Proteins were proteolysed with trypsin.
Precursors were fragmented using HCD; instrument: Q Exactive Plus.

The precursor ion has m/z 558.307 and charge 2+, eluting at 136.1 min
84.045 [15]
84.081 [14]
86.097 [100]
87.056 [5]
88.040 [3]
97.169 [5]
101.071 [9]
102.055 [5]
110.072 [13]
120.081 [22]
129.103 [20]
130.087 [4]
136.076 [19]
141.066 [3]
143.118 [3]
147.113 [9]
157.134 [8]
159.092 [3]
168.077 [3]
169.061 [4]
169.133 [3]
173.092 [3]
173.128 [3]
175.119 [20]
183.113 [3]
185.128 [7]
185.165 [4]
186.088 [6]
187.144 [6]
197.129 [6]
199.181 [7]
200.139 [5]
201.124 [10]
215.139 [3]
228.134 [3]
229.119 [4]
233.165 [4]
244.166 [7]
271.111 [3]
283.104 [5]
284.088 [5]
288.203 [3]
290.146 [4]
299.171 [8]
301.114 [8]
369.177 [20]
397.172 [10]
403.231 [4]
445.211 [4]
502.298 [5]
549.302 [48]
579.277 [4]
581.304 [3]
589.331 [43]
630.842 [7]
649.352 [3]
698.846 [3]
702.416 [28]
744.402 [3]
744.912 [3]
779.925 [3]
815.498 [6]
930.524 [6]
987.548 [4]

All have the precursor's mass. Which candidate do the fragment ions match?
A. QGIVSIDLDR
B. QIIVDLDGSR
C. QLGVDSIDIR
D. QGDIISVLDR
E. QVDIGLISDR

D, that is, QGDIISVLDR.

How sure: 99%
Fragment annotation: 84.045 -> Imm-Q-17; 86.097 -> Imm-L/I; 88.040 -> Imm-D; 101.071 -> a1; 168.077 -> b2-18; 169.061 -> b2-17; 173.128 -> internal IS-28; 175.119 -> y1; 183.113 -> internal IS-18; 186.088 -> b2; 201.124 -> internal IS; 229.119 -> internal DI; 283.104 -> b3-18; 284.088 -> b3-17; 290.146 -> y2; 301.114 -> b3; 397.172 -> b4-17; 403.231 -> y3; 502.298 -> y4; 549.302 -> p-18^2; 589.331 -> y5; 702.416 -> y6; 815.498 -> y7; 930.524 -> y8; 987.548 -> y9